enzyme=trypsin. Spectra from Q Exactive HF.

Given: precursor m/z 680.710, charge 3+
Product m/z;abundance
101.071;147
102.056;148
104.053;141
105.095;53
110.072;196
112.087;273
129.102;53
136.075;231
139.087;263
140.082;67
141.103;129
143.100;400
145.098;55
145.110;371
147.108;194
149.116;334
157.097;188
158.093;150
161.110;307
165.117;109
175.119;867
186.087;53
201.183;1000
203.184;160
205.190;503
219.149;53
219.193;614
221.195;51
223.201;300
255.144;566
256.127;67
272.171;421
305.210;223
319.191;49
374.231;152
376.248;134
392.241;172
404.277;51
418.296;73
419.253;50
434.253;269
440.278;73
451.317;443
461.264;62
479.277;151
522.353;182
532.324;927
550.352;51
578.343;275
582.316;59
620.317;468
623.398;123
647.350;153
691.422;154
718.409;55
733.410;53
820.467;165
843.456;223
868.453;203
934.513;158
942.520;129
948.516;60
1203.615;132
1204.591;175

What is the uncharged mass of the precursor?
The value is 2039.108 Da, the product of (m/z − 1.00728) and 3.

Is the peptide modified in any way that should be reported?
Yes, specifically an iTRAQ 8-plex tag on the N-terminus.

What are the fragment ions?
y1 (175.119); y2 (272.171); y4 (532.324); y5 (647.350); b1 (392.241); b2 (479.277); b3 (578.343); b4 (691.422); b5 (820.467); b6 (934.513); y1-NH3 (158.093); y2-NH3 (255.144); y8-NH3 (942.520); y10-NH3 (1203.615); b2-H2O (461.264); a3 (550.352); imm. E (102.056); imm. R-NH3 (112.087); cleaved tag (305.210)

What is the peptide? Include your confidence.
  [iTRAQ8plex]-SSVLENFVGRDFLPR, secure

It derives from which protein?
Dynamin-2 (A0A3Q1H055), residues 45 to 59; it is shared, with other genes numbering 6.

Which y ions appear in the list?
y1, y2, y4 and y5.

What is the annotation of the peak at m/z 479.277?
It is b2 at m/z 479.277: the first 2 residues (SS), charge 1+.